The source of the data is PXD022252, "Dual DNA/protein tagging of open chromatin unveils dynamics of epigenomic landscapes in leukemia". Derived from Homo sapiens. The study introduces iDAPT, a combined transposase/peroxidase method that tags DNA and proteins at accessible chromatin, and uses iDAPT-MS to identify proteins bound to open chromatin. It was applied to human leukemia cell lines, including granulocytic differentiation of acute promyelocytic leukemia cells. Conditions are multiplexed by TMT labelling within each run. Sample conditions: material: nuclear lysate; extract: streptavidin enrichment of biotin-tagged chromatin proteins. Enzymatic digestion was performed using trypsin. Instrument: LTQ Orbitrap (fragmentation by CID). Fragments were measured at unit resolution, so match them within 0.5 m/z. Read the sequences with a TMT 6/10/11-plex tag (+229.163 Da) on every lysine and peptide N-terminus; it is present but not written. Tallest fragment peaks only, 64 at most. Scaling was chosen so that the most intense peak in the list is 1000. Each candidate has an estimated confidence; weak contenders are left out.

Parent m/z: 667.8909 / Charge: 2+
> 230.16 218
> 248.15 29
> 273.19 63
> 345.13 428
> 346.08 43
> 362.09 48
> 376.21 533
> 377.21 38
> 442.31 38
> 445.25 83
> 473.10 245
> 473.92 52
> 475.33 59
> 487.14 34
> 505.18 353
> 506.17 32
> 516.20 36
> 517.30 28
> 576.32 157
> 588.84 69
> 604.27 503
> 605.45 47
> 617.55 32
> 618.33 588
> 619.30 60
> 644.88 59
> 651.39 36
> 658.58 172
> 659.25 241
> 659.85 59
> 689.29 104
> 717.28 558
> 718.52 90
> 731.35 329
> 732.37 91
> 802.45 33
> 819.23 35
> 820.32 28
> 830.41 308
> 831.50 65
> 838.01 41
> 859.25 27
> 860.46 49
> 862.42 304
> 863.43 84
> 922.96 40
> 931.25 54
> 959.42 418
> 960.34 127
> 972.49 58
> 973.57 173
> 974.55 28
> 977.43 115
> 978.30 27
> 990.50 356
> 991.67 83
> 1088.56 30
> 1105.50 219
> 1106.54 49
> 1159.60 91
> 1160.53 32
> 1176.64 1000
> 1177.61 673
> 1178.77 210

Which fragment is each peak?
y1 +K	376.21
y2 +E	505.18
y3 +L	618.33
y4 +I	731.35
y5 +M	862.42
y6 +Q	990.50
b1 +D	345.13
b2 +Q	473.10
b3 +M	604.27
b4 +I	717.28
b5 +L	830.41
b6 +E	959.42
y6-H2O	972.49
y6-NH3	973.57
a2	445.25
a3	576.32
a4	689.29
a5	802.45
prec-H2O 2+	658.58
y1 isotope	377.21
b2 isotope	473.92
y2 isotope	506.17
b3 isotope	605.45
y3 isotope	619.30
y4 isotope	732.37
b5 isotope	831.50
y5 isotope	863.43
b6 isotope	960.34
y6-NH3 isotope	974.55
y6 isotope	991.67

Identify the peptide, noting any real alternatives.
DQMILEK
Confidence: firm, 99%
Also possible: none close

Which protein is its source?
Protein FAM76A (FAM76A, Q8TAV0), residues 236 to 242 (not unique: other genes encoding it, 1).

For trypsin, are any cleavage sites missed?
Zero.

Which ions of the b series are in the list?
b1, b2, b3, b4, b5 and b6.

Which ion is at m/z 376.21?
The signal at m/z 376.21 is annotated y1: the last residue (K), charge 1+.